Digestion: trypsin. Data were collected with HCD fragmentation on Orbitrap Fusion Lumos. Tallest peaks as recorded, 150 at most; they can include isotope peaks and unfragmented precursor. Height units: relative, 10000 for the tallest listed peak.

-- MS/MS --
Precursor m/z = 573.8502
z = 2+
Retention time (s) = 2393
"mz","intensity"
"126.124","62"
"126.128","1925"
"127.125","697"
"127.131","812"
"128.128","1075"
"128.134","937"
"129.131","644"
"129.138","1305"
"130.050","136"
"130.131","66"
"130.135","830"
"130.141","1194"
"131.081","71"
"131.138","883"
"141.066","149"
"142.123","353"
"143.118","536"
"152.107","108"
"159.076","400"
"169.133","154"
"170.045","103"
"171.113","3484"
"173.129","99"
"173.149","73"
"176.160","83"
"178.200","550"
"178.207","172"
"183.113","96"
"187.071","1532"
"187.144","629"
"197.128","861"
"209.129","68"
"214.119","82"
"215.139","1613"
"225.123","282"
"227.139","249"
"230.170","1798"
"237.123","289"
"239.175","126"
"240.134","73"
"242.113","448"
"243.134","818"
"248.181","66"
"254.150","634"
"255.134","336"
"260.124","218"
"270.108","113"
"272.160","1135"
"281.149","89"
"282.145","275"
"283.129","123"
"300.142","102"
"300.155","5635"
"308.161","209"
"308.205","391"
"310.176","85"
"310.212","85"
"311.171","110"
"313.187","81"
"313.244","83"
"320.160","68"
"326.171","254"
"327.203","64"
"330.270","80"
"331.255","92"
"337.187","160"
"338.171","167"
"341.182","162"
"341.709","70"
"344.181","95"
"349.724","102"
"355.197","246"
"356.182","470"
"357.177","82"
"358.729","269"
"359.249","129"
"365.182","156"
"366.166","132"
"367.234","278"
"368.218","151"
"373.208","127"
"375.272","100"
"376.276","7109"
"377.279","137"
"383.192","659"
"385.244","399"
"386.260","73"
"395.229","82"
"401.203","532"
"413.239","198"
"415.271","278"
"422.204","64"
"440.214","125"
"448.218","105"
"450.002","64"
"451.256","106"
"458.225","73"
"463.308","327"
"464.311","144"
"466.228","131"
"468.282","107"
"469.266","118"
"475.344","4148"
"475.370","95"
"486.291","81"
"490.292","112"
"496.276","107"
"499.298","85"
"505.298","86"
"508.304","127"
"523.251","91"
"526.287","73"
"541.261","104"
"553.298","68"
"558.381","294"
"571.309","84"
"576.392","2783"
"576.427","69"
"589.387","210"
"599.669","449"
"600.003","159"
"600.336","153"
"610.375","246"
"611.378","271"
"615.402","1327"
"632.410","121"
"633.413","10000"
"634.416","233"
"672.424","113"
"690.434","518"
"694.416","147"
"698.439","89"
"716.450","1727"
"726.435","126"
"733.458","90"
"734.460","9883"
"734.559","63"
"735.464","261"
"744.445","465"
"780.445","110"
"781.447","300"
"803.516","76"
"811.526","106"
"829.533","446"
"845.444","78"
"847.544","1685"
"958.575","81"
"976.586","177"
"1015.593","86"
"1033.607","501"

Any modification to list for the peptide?
Yes, the peptide has a TMT 6/10/11-plex tag on K9.

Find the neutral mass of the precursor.
It comes to 1145.686 Da, via (m/z − 1.00728) × 2.

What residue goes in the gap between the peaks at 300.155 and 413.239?
The distance between the peaks is 113.084, which fits the residue mass of leucine or isoleucine (L/I), 113.084.

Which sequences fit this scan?
LGELTGTVK(+229.16) 0.99

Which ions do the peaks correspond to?
reporter ion = 126.124 | reporter ion = 126.128 | reporter ion = 127.125 | reporter ion = 127.131 | reporter ion = 128.128 | reporter ion = 128.134 | reporter ion = 129.131 | reporter ion = 129.138 | reporter ion = 130.131 | reporter ion = 130.135 | reporter ion = 130.141 | internal TG-CO = 131.081 | reporter ion = 131.138 | internal TG-H2O = 141.066 | a2 = 143.118 | internal TG = 159.076 | b2 = 171.113 | internal GE = 187.071 | internal LT-CO = 187.144 | internal LT-H2O = 197.128 | internal LT = 215.139 | internal EL-H2O = 225.123 | tag ion = 230.170 | internal TGT-H2O = 242.113 | internal EL = 243.134 | internal TGT = 260.124 | a3 = 272.160 | b3-H2O = 282.145 | b3 = 300.155 | y4-H2O²⁺ = 308.205 | internal ELT-H2O = 326.171 | internal ELT = 344.181 | y5-H2O²⁺ = 358.729 | y1-NH3 = 359.249 | internal LTGT = 373.208 | y1 = 376.276 | y1+i = 377.279 | a4 = 385.244 | b4-H2O = 395.229 | internal GELT = 401.203 | b4 = 413.239 | y6-H2O²⁺ = 415.271 | y2 = 475.344 | b5-H2O = 496.276 | y8-H2O²⁺ = 508.304 | b6-H2O = 553.298 | y3-H2O = 558.381 | b6 = 571.309 | y3 = 576.392 | y4-H2O = 615.402 | y4 = 633.413 | y4+i = 634.416 | y5-H2O = 716.450 | y5 = 734.460 | y5+i = 735.464 | y6-H2O = 829.533 | y6 = 847.544 | y7-H2O = 958.575 | y7 = 976.586 | y8-H2O = 1015.593 | y8 = 1033.607

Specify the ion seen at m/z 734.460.
That peak, m/z 734.460, is y5: the last 5 residues (TGTVK), charge 1+.